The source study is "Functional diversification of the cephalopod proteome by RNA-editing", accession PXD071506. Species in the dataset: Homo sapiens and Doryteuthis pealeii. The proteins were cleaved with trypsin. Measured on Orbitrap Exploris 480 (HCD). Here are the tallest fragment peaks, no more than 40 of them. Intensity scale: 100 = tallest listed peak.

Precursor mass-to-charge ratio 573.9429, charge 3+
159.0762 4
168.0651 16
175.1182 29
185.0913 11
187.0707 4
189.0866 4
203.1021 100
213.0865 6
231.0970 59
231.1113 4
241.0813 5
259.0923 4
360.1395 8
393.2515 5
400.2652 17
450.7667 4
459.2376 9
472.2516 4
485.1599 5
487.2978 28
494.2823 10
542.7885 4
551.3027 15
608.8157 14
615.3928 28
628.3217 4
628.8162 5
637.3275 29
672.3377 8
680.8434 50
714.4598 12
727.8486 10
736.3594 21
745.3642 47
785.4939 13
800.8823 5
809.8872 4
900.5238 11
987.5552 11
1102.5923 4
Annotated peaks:
  159.0762 internal-DA-CO
  175.1182 y1
  185.0913 internal-SP
  187.0707 internal-DA
  203.1021 a2
  213.0865 b2-H2O
  231.0970 b2
  241.0813 internal-EE-H2O
  259.0923 internal-EE
  360.1395 b3
  393.2515 y7++
  400.2652 y3
  450.7667 y8++
  487.2978 y4
  494.2823 y9++
  542.7885 y10-NH3++
  551.3027 y10++
  608.8157 y11++
  615.3928 y5
  628.3217 y12-H2O++
  628.8162 y12-NH3++
  637.3275 y12++
  680.8434 y13++
  714.4598 y6
  736.3594 y14-H2O++
  745.3642 y14++
  785.4939 y7
  800.8823 y15-H2O++
  809.8872 y15++
  900.5238 y8
  987.5552 y9
Call: TEESGN(+0.98)NSDAVKSPKR
Confidence: medium, 80%
Alternative assignments: TEESGNN(+0.98)SDAVKSPKR - very low, 20%
Protein: Anion exchange protein (Q8I8G6) | Observed mass: 1718.807 Da